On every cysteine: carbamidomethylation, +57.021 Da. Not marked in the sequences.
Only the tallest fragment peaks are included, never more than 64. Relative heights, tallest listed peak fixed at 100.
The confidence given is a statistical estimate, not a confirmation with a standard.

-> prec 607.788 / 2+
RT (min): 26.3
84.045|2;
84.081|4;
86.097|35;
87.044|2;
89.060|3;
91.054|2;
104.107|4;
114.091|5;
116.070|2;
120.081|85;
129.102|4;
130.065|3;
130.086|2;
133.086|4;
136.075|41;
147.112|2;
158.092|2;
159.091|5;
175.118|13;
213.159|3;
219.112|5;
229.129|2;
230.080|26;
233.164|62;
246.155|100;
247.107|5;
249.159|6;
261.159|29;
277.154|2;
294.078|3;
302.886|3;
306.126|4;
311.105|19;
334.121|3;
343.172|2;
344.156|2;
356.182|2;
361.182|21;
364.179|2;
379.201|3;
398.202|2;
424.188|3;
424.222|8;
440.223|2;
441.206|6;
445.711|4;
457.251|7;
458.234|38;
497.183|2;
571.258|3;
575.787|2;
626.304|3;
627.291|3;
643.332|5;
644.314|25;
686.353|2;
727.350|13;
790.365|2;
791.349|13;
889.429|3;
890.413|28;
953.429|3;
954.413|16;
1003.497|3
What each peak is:
175.118  y1 +R
246.155  y2 +A
361.182  y3 +N(deam)
458.234  y4 +P
644.314  y5 +W
791.349  y6 +M(ox)
954.413  y7 +Y
261.159  b2 +FL
424.222  b3 +Y
571.258  b4 +M(ox)
158.092  y1-NH3
229.129  y2-NH3
343.172  y3-H2O
344.156  y3-NH3
440.223  y4-H2O
441.206  y4-NH3
627.291  y5-NH3
727.350  y6-CH4SO
890.413  y7-CH4SO
1003.497  y8-CH4SO
233.164  a2
575.787  precursor-CH4SO++
249.159  int LY-CO
277.154  int LY
306.126  int M(ox)W-CO
311.105  int YM(ox)
334.121  int M(ox)W
424.188  int LYM(ox)
497.183  int YM(ox)W
86.097  Imm-L/I
120.081  Imm-F
136.075  Imm-Y
159.091  Imm-W
Proposed sequence: FLYM(ox)WPN(deam)AR [very strong, 99%]
Molecular formula: C58H79N13O14S | Explained intensity: 83% | Backbone bonds with an ion: 7 of 8 | Measured neutral mass: 1213.561 Da | Order not fixed by the main ion series: F1-L2

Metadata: Source organism: Mus musculus. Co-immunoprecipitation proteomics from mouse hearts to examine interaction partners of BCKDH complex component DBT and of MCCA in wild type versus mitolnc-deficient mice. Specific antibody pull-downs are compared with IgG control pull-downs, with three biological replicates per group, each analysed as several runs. Conditions of this sample: treatment: anti-MCCA antibody pull-down. Proteins were subjected to digestion with trypsin. Mass spectrometer: Q Exactive. Fragmentation method: HCD.